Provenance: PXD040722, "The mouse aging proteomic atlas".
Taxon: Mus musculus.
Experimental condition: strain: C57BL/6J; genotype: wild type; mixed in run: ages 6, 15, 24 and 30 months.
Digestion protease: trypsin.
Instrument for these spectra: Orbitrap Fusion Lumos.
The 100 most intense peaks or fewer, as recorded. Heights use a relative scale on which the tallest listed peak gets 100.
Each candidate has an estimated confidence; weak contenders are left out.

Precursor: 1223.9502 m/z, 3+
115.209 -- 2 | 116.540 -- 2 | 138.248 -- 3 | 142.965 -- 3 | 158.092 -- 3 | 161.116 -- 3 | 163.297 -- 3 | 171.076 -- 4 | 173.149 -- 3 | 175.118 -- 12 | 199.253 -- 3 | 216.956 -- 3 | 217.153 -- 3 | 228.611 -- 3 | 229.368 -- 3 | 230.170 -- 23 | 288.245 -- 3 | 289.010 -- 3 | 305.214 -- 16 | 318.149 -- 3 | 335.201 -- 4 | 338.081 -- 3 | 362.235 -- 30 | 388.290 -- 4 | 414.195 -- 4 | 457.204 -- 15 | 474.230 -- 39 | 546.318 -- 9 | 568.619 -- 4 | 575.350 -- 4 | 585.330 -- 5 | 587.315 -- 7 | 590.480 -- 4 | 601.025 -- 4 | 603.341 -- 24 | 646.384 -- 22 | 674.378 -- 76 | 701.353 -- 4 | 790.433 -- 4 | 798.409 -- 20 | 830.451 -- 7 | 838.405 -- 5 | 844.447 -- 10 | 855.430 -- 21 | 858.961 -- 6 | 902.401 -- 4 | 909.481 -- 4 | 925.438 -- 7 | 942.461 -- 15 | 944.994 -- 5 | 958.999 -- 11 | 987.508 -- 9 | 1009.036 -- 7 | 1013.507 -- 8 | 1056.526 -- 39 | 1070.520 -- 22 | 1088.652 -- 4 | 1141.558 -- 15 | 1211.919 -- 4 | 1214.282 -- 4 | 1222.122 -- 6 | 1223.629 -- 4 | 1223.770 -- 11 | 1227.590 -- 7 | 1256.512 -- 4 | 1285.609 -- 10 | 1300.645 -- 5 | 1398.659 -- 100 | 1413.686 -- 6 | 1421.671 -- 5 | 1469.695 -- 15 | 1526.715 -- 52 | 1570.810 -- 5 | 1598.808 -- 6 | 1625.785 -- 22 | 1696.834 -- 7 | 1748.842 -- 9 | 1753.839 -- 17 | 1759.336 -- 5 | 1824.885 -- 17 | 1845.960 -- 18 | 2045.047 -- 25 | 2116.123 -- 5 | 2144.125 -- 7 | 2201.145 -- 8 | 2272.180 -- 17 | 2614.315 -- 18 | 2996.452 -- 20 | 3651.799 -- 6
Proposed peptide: (+304.21)-GPSGAP(+15.99)GPDGNK(+304.21)GEAGAVGAP(+15.99)GSAGASGPGGLP(+15.99)GER
Posterior probability: 0.75
Other possibilities: anything else - 0.25
Measured neutral mass: 3668.829 Da
Identified fragments:
mz,ion
158.092,y1-NH3
171.076,internal P(+15.99)G
175.118,y1
228.611,y4-H2O++
305.214,intact tag
362.235,b1
457.204,y4-NH3
474.230,y4
546.318,b3
575.350,a4
585.330,b4-H2O
587.315,y5
603.341,b4
646.384,a5
674.378,b5
701.353,y7
798.409,y8
830.451,b12++
838.405,y9-NH3
844.447,b7
855.430,y9
858.961,b13++
925.438,y10-NH3
942.461,y10
958.999,b15++
987.508,b16++
1013.507,y11
1056.526,b9
1070.520,y12
1141.558,y13
1222.122,y25++
1227.590,b11
1285.609,y15
1398.659,y16
1413.686,y29++
1469.695,y17
1526.715,y18
1598.808,b32++
1625.785,y19
1696.834,y20
1753.839,y21
1824.885,y22
1845.960,b14
2045.047,b17
2116.123,a18
2144.125,b18
2201.145,b19
2272.180,b20
2614.315,y27
2996.452,y31